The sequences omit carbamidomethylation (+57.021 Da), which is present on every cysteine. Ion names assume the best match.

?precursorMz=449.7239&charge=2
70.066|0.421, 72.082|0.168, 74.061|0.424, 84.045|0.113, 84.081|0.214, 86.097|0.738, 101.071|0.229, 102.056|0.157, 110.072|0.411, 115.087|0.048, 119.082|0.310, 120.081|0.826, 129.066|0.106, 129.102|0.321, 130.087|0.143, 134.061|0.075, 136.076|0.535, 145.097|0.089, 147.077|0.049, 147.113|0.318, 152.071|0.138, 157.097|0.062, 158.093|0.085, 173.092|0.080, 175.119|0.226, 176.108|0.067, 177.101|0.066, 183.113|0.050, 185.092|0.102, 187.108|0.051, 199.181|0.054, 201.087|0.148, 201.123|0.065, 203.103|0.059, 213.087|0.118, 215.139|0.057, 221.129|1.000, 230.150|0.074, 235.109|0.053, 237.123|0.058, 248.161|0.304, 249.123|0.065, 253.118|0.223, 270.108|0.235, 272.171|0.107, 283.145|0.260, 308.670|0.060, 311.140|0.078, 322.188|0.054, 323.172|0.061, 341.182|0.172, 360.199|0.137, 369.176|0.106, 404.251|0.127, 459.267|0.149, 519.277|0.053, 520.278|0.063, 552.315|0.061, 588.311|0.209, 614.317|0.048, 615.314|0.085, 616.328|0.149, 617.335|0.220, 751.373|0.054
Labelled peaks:
72.082 imm(V)
84.045 imm(E-H2O)
102.056 imm(E)
120.081 imm(F)
136.076 imm(Y)
158.093 y(1)-NH3
175.119 y(1)
283.145 a(2)
311.140 b(2)
360.199 y(4)
459.267 y(5)
588.311 y(6)
751.373 y(7)
Assignment: FYEVGAGR
Conf.: very high
Mods: none | Molecular formula: C41H59N11O12 | Calculated mass: 897.4345 Da | Share of listed intensity explained: 26% | Cleavages seen: 5 of 7 | Protein: [acyl-carrier-protein] S-malonyltransferase (mcat-1, Q8ITY6) | Protein's organism: Caenorhabditis elegans | Observed mass: 897.433 Da | Residues whose order the peaks leave open: G5-G7

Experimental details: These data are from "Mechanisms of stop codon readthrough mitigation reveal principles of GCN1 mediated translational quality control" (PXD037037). Organisms in this study: Caenorhabditis elegans and Homo sapiens. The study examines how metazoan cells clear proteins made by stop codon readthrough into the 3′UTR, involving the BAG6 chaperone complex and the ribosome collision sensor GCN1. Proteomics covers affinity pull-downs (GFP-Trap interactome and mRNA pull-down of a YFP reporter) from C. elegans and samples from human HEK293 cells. The proteins were cleaved with trypsin. How were the spectra acquired? On Q Exactive HF, using HCD.